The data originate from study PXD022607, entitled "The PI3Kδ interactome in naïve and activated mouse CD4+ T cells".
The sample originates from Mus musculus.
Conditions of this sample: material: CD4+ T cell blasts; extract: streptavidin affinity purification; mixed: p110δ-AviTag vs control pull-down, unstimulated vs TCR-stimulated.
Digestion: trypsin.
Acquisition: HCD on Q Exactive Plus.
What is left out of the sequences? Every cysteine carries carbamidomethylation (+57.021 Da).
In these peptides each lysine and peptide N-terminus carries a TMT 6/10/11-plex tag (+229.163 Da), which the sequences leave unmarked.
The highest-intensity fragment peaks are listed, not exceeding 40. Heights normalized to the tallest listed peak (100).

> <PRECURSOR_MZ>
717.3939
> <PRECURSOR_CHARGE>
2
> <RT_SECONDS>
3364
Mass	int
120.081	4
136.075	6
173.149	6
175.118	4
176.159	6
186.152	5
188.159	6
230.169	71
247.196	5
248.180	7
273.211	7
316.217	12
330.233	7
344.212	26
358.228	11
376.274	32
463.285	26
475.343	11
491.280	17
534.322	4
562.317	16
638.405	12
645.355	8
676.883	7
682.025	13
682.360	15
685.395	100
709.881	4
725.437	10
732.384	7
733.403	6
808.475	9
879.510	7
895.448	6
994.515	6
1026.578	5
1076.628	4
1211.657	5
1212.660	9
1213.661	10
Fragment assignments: 376.274 y1 +K | 475.343 y2 +V | 638.405 y3 +Y | 725.437 y4 +S | 344.212 b1 +N | 491.280 b2 +F | 562.317 b3 +A | 808.475 y5-CH4SO | 879.510 y6-CH4SO | 1026.578 y7-CH4SO | 645.355 b4-CH4SO | 732.384 b5-CH4SO | 895.448 b6-CH4SO | 994.515 b7-CH4SO | 316.217 a1 | 463.285 a2 | 534.322 a3 | 685.395 prec-CH4SO^2 | 120.081 imm F | 136.075 imm Y | 230.169 tag ion
First choice: NFAM(ox)SYVK (confident)
Molecular formula: C60[13C]8H106N12[15N]2O17S | Monoisotopic mass: 1432.7790 Da | Precursor error: -4.0 ppm | Matched intensity: 74% | From protein: Dedicator of cytokinesis protein 2 (Dock2, Q8C3J5) | Residues: 526-533 | Residues whose order the peaks leave open: none